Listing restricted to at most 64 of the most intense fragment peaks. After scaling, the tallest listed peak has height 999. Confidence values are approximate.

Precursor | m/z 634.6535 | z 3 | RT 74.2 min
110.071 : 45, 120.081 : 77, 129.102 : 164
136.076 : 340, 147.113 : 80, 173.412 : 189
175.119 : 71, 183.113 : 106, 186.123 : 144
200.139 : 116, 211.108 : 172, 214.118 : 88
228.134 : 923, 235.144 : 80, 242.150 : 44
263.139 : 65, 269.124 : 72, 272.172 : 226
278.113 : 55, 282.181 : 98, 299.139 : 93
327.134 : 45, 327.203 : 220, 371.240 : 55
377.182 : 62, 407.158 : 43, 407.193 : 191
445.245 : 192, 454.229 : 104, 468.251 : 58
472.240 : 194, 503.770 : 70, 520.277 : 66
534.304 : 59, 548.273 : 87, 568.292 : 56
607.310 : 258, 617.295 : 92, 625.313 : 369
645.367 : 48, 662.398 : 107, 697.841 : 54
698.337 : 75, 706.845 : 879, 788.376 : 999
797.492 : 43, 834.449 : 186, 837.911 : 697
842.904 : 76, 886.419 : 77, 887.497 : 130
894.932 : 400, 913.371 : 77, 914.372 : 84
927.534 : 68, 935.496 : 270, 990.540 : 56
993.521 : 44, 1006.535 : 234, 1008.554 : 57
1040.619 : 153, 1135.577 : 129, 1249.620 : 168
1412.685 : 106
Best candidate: INVYYNEATGN(deam)KYVPR
ID confidence: 98%
Elemental formula: C86H128N22O27
Calculated monoisotopic mass: 1900.9319 Da
Error: +3.5 ppm
Matched intensity: 75%
Bond coverage: 14 of 15
Organism: Homo sapiens
Neutral mass: 1900.939 Da
Stretches of unproven order: G10-N11
Peak annotations:
y13++: 788.376
b2: 228.134
y12++: 706.845
y14++: 837.911
y15++: 894.932
y11++: 625.313
Imm-Y: 136.076
y8: 935.496
y9: 1006.535
y2: 272.172
b3: 327.203
int. N(deam)KY: 407.193
y7: 834.449
b2-NH3: 211.108
y11: 1249.620
y3++: 186.123
y10: 1135.577
a2: 200.139
y5: 662.398
y12: 1412.685
int. YY-CO: 299.139
int. NV: 214.118
int. VY-CO: 235.144
y15-NH3++: 886.419
y12-NH3++: 698.337
y1: 175.119
y9++: 503.770
int. VY: 263.139
int. NVY: 377.182
y4: 534.304
y8++: 468.251
y10++: 568.292
y3: 371.240
int. YN: 278.113
y12-H2O++: 697.841
y5-NH3: 645.367
int. YY: 327.134
int. YNE: 407.158

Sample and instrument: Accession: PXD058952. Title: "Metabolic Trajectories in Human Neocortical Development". Source species: Homo sapiens. Cleavage enzyme: trypsin. Measured on Orbitrap Fusion (HCD).